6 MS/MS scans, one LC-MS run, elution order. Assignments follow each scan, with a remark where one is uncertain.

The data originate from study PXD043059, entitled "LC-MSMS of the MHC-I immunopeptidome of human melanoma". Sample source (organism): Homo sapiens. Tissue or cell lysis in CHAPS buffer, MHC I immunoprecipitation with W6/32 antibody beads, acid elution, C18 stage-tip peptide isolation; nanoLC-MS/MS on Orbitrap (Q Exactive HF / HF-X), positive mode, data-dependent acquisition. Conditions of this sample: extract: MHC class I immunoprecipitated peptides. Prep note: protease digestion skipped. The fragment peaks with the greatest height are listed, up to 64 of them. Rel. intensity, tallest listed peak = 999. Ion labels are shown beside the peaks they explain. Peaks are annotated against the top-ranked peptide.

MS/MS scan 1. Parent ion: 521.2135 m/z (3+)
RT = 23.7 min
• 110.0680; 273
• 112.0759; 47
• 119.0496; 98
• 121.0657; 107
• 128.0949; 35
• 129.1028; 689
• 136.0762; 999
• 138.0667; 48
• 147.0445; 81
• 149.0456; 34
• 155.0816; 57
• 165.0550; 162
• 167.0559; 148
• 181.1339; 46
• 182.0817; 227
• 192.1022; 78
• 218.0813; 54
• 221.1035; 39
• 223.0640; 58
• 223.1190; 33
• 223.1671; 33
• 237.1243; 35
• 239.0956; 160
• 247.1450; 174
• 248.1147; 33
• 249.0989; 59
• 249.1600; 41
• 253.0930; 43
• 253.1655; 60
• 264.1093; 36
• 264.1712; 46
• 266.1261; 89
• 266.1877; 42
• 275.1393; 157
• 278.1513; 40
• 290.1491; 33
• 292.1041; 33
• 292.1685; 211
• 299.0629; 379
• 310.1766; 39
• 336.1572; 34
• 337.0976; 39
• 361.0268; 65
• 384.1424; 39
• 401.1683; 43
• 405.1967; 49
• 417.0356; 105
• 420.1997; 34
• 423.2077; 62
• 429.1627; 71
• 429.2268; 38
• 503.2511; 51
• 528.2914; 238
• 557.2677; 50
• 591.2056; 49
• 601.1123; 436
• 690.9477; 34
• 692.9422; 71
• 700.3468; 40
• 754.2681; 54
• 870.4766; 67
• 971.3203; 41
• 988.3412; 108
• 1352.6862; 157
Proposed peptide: unidentified
Precursor neutral mass: 1560.619 Da

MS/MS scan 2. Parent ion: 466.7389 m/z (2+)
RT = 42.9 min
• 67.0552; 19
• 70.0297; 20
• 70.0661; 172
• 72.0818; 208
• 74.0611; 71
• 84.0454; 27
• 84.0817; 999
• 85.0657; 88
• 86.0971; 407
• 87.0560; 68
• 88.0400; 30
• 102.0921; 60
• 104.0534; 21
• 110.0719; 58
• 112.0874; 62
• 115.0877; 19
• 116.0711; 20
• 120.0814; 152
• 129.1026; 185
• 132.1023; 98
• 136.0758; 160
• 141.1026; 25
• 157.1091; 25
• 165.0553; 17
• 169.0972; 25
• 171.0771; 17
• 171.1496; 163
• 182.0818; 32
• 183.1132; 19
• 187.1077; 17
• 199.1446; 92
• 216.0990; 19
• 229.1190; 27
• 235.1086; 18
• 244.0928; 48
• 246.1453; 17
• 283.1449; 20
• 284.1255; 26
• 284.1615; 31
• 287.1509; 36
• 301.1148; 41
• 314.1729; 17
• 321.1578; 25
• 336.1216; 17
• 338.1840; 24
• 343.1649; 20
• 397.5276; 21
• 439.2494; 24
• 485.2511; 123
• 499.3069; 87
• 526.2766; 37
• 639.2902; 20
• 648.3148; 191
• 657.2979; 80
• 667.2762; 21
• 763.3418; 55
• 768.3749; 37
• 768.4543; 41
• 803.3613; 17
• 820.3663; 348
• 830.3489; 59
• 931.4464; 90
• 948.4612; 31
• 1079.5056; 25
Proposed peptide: unassigned
Precursor neutral mass: 931.463 Da

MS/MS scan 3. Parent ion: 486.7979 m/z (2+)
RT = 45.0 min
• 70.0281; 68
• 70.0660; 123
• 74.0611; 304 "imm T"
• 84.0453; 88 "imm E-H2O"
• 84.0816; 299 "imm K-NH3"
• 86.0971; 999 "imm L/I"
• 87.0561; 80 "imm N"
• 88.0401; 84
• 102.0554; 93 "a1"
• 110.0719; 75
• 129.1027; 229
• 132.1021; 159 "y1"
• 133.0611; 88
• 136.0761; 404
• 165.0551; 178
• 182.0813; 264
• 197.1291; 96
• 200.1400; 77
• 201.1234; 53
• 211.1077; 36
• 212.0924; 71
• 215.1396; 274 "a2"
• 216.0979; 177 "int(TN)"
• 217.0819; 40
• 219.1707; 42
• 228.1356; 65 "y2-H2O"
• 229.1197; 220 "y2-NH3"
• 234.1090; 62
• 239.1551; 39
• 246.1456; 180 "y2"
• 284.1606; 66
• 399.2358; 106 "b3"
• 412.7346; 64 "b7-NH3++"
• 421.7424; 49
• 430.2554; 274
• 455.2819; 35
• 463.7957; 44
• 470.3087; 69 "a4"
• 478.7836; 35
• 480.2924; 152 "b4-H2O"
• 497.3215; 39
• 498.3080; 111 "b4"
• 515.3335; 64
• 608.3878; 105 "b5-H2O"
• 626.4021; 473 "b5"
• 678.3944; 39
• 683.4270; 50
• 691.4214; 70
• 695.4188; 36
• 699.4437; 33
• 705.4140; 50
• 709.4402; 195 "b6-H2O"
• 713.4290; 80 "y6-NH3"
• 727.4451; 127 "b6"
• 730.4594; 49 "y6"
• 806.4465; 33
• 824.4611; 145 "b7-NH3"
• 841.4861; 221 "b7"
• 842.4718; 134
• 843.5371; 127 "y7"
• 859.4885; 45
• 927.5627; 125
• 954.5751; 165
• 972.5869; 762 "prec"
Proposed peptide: EIRVKTNL (0.99)
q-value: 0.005
Source protein: Sorting nexin-3 (SNX3, O60493)
Precursor neutral mass: 971.581 Da

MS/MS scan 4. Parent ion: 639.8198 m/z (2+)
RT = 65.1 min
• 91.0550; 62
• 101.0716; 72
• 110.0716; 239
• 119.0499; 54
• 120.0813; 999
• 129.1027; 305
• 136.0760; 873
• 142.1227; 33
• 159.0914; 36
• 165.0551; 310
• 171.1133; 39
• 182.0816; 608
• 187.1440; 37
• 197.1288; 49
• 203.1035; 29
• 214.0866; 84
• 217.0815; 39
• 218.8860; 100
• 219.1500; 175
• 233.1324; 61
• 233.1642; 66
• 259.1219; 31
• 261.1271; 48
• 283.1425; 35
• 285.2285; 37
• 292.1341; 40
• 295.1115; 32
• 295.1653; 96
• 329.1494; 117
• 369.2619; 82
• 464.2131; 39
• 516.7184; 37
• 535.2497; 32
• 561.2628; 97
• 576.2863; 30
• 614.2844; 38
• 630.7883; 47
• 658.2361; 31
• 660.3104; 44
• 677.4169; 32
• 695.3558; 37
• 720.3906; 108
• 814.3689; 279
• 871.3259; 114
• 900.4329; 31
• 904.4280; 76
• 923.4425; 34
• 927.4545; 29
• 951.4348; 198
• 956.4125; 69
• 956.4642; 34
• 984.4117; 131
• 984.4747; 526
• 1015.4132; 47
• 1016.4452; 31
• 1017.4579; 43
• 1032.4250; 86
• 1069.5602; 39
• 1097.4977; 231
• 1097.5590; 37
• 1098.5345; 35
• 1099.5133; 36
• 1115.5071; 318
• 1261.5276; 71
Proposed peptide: not identified
Precursor neutral mass: 1277.625 Da

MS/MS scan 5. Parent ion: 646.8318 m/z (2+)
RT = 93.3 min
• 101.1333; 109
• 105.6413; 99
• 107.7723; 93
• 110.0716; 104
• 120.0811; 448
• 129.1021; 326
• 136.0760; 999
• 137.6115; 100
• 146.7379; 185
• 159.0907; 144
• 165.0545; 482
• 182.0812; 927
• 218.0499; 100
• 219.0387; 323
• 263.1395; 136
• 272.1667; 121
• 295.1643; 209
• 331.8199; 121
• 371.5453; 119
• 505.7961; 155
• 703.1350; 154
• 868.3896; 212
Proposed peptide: none found
Precursor neutral mass: 1291.649 Da

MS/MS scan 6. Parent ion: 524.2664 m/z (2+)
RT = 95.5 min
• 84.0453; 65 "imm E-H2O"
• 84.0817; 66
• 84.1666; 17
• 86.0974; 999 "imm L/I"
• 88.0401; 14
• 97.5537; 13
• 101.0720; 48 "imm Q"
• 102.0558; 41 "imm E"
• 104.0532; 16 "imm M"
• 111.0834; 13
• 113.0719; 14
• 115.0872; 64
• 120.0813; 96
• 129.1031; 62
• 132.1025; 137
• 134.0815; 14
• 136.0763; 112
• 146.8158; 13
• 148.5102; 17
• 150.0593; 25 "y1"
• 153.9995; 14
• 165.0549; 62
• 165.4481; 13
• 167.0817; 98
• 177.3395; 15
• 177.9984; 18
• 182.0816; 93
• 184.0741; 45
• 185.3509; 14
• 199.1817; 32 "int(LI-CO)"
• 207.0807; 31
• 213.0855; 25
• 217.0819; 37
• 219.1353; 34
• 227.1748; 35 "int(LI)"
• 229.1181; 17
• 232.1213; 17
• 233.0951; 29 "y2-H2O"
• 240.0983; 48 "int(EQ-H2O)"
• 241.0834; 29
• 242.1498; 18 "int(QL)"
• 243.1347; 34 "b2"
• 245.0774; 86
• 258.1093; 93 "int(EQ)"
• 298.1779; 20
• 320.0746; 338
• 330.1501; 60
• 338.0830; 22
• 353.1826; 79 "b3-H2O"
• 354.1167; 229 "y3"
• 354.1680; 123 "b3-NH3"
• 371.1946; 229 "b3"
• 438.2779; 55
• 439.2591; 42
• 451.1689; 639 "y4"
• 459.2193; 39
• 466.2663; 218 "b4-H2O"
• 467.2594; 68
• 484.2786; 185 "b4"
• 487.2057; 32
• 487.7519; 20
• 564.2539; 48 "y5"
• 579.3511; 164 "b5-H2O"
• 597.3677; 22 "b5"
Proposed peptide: LEQLIPCTM (0.95)
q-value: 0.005
Source protein: Centrosomal protein of 120 kDa (CEP120, Q8N960)
Precursor neutral mass: 1046.518 Da